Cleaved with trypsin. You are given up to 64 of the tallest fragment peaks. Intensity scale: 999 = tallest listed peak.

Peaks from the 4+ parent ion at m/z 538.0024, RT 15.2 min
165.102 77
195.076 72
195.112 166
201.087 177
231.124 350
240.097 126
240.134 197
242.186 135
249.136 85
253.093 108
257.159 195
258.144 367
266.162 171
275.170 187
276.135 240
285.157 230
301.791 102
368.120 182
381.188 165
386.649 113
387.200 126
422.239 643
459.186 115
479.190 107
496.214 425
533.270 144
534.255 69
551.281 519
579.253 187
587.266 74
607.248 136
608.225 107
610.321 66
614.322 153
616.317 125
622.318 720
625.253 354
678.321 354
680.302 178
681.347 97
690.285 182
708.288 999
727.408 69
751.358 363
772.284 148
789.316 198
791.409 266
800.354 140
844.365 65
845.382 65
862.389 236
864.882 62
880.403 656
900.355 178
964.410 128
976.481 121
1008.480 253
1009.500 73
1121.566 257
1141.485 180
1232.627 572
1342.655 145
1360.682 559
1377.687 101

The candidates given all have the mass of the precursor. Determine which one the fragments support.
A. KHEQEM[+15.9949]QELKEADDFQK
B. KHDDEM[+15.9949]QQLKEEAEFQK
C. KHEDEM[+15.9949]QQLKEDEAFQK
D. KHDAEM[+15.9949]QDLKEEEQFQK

Option B: KHDDEM[+15.9949]QQLKEEAEFQK.

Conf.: 99%
Peak identities: 708.29: b6-CH4SO; 622.32: y5; 880.40: y7; 422.24: y3; 1232.63: y10-NH3; 1360.68: y11-NH3; 551.28: y4; 496.21: b4; 258.14: y2-NH3; 751.36: y6; 625.25: b5; 1121.57: y9; 1008.48: y8; 276.14: FQ internal; 862.39: y7-H2O; 257.16: y2-H2O; 275.17: y2; 368.12: HDD internal; 1141.49: b9; 900.36: b7; 201.09: EA internal; 266.16: b2; 381.19: b3; 772.28: b6; 533.27: y4-H2O; 607.25: b5-H2O; 242.19: LK internal; 964.41: b8-CH4SO; 240.10: b4-NH3 2+; 616.32: y10-H2O 2+; 386.65: b6 2+; 253.09: HD internal; 608.23: b5-NH3; 479.19: b4-NH3; 1377.69: y11; 249.14: b2-NH3; 534.26: y4-NH3
Looks chimeric with: VGQIVQEM[+15.9949]R (2+, m/z 538.28): 285.16: b3; 579.25: y4; 678.32: y5; 791.41: y6; 976.48: y8